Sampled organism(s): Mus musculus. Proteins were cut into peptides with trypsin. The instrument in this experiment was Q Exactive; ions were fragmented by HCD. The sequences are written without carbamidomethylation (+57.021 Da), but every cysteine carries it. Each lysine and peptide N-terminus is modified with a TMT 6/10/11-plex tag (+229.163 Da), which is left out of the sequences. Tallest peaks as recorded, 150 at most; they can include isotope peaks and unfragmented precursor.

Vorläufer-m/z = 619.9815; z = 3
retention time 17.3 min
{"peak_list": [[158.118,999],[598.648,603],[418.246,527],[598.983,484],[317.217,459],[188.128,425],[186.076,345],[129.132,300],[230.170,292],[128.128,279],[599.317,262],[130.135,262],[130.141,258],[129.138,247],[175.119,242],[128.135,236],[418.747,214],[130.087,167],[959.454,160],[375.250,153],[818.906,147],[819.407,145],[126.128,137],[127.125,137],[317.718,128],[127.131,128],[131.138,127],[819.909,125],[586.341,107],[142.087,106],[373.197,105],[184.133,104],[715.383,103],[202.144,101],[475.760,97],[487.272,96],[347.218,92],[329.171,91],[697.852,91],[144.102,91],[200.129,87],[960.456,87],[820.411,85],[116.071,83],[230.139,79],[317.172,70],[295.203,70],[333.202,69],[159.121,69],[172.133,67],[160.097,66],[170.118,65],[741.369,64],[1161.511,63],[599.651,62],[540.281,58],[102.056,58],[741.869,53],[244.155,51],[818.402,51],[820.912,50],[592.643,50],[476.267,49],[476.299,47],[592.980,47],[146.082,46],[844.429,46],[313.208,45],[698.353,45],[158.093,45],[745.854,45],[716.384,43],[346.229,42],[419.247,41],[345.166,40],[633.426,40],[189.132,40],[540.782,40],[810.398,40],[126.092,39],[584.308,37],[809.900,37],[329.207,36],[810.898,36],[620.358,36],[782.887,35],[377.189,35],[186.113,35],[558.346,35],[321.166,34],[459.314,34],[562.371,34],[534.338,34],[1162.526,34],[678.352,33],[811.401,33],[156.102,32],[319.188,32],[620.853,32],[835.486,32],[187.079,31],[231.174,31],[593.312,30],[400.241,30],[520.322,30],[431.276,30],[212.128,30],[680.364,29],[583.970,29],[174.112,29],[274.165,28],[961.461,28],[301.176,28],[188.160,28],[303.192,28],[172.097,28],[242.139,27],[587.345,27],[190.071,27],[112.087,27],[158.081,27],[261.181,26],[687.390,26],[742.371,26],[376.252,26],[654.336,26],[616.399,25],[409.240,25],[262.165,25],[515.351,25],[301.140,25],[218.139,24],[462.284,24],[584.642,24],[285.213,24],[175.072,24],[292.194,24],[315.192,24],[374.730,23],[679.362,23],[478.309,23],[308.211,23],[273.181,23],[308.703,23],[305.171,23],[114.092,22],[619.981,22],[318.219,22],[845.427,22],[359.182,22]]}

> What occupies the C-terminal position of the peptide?
Arginine (R).

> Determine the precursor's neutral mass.
That works out to 1856.923 Da: (m/z − 1.00728) × 3.

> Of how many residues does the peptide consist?
12 amino acid residues.

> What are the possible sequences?
M[+15.9949]SSVEEDSDTKR
Estimated confidence: very strong
Competing matches: none found

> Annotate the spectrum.
102.056 (immonium E), 112.087 (immonium R-NH3), 126.128 (reporter), 127.125 (reporter), 127.131 (reporter), 128.128 (reporter), 128.135 (reporter), 129.132 (reporter), 129.138 (reporter), 130.135 (reporter), 130.141 (reporter), 131.138 (reporter), 158.093 (y1-NH3), 175.119 (y1), 230.170 (whole tag), 231.174 (whole tag isotope), 308.211 (y3-H2O 2+), 308.703 (y3-NH3 2+), 317.217 (y3 2+), 317.718 (y3 2+ isotope), 318.219 (y3 2+ 2nd isotope), 374.730 (y4 2+), 400.241 (b2-CH4SO), 409.240 (y5-H2O 2+), 418.246 (y5 2+), 418.747 (y5 2+ isotope), 419.247 (y5 2+ 2nd isotope), 475.760 (y6 2+), 487.272 (b3-CH4SO), 515.351 (y2-NH3), 540.281 (y7 2+), 540.782 (y7 2+ isotope), 586.341 (b4-CH4SO), 587.345 (b4-CH4SO isotope), 598.648 (prec-CH4SO 3+), 598.983 (prec-CH4SO 3+ isotope), 599.317 (prec-CH4SO 3+ 2nd isotope), 599.651 (prec-CH4SO 3+ 3rd isotope), 616.399 (y3-NH3), 619.981 (prec 3+), 633.426 (y3), 654.336 (y9 2+), 697.852 (y10 2+), 698.353 (y10 2+ isotope), 715.383 (b5-CH4SO), 716.384 (b5-CH4SO isotope), 741.369 (y11 2+), 741.869 (y11 2+ isotope), 742.371 (y11 2+ 2nd isotope), 835.486 (y5), 844.429 (b6-CH4SO), 845.427 (b6-CH4SO isotope), 959.454 (b7-CH4SO), 960.456 (b7-CH4SO isotope), 961.461 (b7-CH4SO 2nd isotope), 1161.511 (b9-CH4SO)